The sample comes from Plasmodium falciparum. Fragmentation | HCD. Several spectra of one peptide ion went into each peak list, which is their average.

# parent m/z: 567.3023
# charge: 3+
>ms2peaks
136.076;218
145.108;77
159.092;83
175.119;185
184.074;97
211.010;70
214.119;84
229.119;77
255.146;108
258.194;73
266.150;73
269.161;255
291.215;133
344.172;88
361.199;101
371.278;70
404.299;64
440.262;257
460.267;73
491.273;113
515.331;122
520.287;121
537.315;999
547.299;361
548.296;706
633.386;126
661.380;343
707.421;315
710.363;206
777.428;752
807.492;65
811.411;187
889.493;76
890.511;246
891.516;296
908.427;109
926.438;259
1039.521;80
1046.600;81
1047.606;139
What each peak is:
175.119 y1
361.199 y2
460.267 y3
547.299 y4
710.363 y5
811.411 y6
926.438 y7
1039.521 y8
491.273 b3
548.296 b4
661.380 b5
889.493 b7
344.172 y2-NH3
908.427 y7-H2O
633.386 a5
229.119 internal-LD
136.076 imm(Y)
159.092 imm(W)
145.108 whole tag
Proposed sequence: [iTRAQ4plex]-AFQGLLDTYSVWR
Estimated probability: 0.99
Modified residues: an iTRAQ 4-plex tag on the N-terminus | Monoisotopic mass: 1698.8851 Da | Matched intensity: 44%